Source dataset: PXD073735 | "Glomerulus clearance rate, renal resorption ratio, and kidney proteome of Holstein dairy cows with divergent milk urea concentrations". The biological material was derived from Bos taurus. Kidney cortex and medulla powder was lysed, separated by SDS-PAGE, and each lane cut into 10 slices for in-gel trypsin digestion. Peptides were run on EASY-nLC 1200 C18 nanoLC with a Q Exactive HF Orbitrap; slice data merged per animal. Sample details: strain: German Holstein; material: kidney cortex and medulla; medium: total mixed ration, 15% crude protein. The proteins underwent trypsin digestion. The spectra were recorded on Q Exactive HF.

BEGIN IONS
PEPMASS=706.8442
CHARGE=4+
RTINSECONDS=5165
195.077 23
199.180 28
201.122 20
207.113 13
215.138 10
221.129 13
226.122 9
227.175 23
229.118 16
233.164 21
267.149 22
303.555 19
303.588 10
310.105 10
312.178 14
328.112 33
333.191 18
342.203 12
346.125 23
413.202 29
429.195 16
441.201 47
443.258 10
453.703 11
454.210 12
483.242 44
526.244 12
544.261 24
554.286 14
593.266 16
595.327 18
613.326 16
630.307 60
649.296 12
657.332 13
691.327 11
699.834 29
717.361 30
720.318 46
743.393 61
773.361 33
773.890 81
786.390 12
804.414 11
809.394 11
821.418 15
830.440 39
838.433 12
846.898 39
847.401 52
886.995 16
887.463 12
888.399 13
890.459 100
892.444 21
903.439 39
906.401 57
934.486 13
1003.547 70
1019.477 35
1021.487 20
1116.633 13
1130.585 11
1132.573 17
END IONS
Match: KEDFAEWLLFFTDTENKDVYWK (confidence 90%)
Calculated monoisotopic mass: 2823.3432 Da
Error: +1.6 ppm
Matched intensity: 30%
Bond coverage: 10 of 21
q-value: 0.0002
Protein match: EFHA1 protein (MICU2, A4FV38)
Location: 277-298
Peak labels: 906.401 is b7, 847.401 is y13^2 M+1, 720.318 is b6, 846.898 is y13^2, 903.439 is y14^2, 1019.477 is b8, 773.361 is y12^2, 699.834 is y11^2, 333.191 is y2, 595.327 is y4, 1132.573 is b9, 821.418 is y6-17, 934.486 is y7-18, 888.399 is b7-18, 454.210 is b7^2 M+1, 649.296 is y10^2, 838.433 is y6, 691.327 is y11-17^2, 453.703 is b7^2
Likely also present: ETDLLLDDSLLFLFGNHR [z=3] - 312.178 is y2, 346.125 is b3, 483.242 is y4, 630.307 is y5, 743.393 is y6, 890.459 is y7, 1003.547 is y8, 1116.633 is y9